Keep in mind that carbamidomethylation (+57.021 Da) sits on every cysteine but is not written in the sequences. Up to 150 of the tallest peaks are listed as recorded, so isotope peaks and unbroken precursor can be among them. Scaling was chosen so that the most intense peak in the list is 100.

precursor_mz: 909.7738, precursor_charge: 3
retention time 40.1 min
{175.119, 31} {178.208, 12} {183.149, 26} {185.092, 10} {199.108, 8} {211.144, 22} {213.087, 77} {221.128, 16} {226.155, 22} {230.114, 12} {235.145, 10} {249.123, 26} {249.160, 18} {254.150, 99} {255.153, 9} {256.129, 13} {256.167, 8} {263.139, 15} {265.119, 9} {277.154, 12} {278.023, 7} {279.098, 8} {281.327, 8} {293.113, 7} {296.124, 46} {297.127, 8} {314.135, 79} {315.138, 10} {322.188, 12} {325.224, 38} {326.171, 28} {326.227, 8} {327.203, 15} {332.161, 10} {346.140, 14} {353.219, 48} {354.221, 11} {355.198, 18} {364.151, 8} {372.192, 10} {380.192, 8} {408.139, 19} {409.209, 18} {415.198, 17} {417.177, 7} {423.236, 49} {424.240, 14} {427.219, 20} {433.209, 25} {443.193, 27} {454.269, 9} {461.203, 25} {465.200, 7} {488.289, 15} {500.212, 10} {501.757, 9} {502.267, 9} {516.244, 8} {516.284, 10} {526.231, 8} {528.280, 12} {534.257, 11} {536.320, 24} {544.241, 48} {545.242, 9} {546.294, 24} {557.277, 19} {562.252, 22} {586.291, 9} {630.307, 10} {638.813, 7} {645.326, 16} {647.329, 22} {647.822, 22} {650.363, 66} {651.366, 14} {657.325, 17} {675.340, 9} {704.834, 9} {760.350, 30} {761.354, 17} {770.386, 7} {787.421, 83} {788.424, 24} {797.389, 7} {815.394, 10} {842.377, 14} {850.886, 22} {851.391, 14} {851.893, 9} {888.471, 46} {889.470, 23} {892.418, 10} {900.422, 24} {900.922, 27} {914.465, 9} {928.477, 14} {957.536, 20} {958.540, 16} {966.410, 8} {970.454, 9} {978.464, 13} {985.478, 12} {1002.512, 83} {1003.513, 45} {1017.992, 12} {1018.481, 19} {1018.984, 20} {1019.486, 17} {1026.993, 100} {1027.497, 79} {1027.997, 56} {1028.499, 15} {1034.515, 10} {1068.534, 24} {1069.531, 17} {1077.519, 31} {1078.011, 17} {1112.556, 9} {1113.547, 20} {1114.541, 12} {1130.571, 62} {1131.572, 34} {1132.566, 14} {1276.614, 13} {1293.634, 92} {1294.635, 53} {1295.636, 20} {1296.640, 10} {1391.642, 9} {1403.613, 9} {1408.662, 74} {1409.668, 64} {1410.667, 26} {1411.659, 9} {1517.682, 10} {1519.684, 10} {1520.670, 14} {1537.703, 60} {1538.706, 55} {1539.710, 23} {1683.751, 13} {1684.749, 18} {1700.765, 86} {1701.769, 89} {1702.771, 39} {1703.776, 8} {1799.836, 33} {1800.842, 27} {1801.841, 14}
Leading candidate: LPDTFTPGVVYEDYQNTHNITFR
How sure: almost certain
Modified residues: none | Theoretical neutral mass: 2726.2976 Da | Precursor mass error: +0.7 ppm | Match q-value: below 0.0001 | Species: Flavobacterium johnsoniae | Measured neutral mass: 2726.300 Da | Order not shown by the fragments: L1-P2, G8-V9
Ions assigned:
ion	m/z
y1	175.119
a2	183.149
internal PD-CO	185.092
internal TP	199.108
b2	211.144
internal PD	213.087
internal TF-CO	221.128
internal VY-CO	235.145
internal TF	249.123
internal PGV	254.150
internal PGV M+1	255.153
internal TPG	256.129
internal GVV	256.167
internal VY	263.139
internal YE-CO	265.119
internal DY	279.098
internal YE	293.113
internal PDT-H2O	296.124
internal PDT-H2O M+1	297.127
internal PDT	314.135
internal PDT M+1	315.138
y2	322.188
b3	326.171
internal DTF-H2O	346.140
internal PGVV	353.219
internal PGVV M+1	354.221
internal TPGV	355.198
internal DTF	364.151
internal YED	408.139
b4-H2O	409.209
y3	423.236
y3 M+1	424.240
b4	427.219
internal PDTF	461.203
internal DTFT	465.200
y8++	501.757
internal PGVVY	516.284
y4	536.320
y9-NH3++	557.277
internal PDTFT	562.252
y10-NH3++	638.813
internal PGVVYE	645.326
y5	650.363
y5 M+1	651.366
b6-H2O	657.325
b6	675.340
y11++	704.834
y12-H2O++	760.350
y6	787.421
y6 M+1	788.424
y13-NH3++	842.377
y13++	850.886
y13++ M+1	851.391
y13++ M+2	851.893
y7	888.471
y7 M+1	889.470
y14++	900.422
y14++ M+1	900.922
b9	928.477
y16++	978.464
y8-NH3	985.478
y8	1002.512
y8 M+1	1003.513
y17-H2O++	1017.992
y17-NH3++	1018.481
y17-NH3++ M+1	1018.984
y17-NH3++ M+2	1019.486
y17++	1026.993
y17++ M+1	1027.497
y17++ M+2	1027.997
y17++ M+3	1028.499
y18++	1077.519
y9-H2O	1112.556
y9-NH3	1113.547
y9-NH3 M+1	1114.541
y9	1130.571
y9 M+1	1131.572
y9 M+2	1132.566
y10-NH3	1276.614
y10	1293.634
y10 M+1	1294.635
y10 M+2	1295.636
y10 M+3	1296.640
y11-NH3	1391.642
y11	1408.662
y11 M+1	1409.668
y11 M+2	1410.667
y11 M+3	1411.659
y12-H2O	1519.684
y12-NH3	1520.670
y12	1537.703
y12 M+1	1538.706
y12 M+2	1539.710
y13-NH3	1683.751
y13-NH3 M+1	1684.749
y13	1700.765
y13 M+1	1701.769
y13 M+2	1702.771
y13 M+3	1703.776
y14	1799.836
y14 M+1	1800.842
y14 M+2	1801.841

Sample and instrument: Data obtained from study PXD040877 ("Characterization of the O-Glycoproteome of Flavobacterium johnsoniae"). The sample under study is from Flavobacterium johnsoniae UW101. Proteins were cut into peptides with trypsin. Spectrometer: Orbitrap Fusion Lumos.